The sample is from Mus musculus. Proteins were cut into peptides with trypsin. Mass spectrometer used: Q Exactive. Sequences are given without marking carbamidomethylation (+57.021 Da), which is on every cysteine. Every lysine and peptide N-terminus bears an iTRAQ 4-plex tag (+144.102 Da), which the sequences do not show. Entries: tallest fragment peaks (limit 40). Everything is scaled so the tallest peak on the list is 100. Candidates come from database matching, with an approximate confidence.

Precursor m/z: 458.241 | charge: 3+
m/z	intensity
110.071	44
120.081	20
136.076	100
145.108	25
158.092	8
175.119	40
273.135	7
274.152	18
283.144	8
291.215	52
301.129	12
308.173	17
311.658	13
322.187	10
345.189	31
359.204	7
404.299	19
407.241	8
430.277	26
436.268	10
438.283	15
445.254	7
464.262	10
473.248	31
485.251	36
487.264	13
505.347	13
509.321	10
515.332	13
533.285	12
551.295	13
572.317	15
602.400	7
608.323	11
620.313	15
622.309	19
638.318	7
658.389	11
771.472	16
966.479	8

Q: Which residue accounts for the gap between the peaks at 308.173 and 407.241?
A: Gap: 99.068 | Match: valine (V) | Residue mass: 99.068

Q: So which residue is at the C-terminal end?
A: Arginine, R.

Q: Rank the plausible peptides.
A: YVSGSLHYFR - 0.99

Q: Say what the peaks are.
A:
H immonium	110.071
F immonium	120.081
Y immonium	136.076
whole tag	145.108
y1-NH3	158.092
y1	175.119
internal-HY-CO	273.135
internal-HY	301.129
b1	308.173
y4²⁺	311.658
y2	322.187
b2	407.241
y3	485.251
b4	551.295
b5-H2O	620.313
y4	622.309
y8	966.479

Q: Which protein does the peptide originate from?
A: Beta-galactosidase-1-like protein (Glb1l, Q8VC60), residues 44 to 53.

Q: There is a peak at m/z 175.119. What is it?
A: The signal at m/z 175.119 corresponds to y1, namely the last residue (R), charge 1+.

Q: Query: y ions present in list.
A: y1, y2, y3, y4 and y8.

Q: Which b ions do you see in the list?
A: b1, b2 and b4.